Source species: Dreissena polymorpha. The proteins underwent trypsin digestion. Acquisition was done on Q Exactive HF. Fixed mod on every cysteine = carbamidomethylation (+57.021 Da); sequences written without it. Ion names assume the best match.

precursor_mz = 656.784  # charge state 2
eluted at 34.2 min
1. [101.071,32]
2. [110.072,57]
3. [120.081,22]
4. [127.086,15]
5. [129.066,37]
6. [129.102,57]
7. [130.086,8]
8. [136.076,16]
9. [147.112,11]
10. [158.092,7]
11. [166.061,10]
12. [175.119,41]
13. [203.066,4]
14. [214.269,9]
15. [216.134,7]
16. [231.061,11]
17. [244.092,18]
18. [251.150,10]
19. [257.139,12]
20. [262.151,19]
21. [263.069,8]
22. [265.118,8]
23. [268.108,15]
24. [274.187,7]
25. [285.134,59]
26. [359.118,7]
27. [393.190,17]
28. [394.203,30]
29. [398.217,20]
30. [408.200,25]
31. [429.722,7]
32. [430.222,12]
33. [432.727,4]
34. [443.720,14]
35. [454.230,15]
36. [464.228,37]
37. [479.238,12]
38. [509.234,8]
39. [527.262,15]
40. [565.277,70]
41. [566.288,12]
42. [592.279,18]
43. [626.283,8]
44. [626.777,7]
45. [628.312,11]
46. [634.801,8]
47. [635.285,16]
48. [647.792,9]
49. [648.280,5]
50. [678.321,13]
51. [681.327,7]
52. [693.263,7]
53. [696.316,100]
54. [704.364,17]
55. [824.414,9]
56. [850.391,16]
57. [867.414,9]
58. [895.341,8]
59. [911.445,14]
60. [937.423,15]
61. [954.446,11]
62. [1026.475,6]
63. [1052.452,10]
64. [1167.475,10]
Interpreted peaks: 101.071 a2; 129.066 b2; 158.092 y1-NH3; 175.119 y1; 203.066 internal-DS; 231.061 internal-DD; 244.092 b3; 262.151 y2; 359.118 b4; 393.190 y3; 464.228 y4; 565.277 y5; 696.316 y6; 850.391 y7-NH3; 867.414 y7; 937.423 y8-NH3; 954.446 y8; 1052.452 y9-NH3; 1167.475 y10-NH3
Match: GADDSK[Carbamyl]MTAMSR, probability 0.90
Matched intensity: 41% | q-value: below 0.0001 | Protein: Actin-related protein 2/3 complex subunit (DPMN_024500, A0A9D4RBN6) | Position in protein: 291-302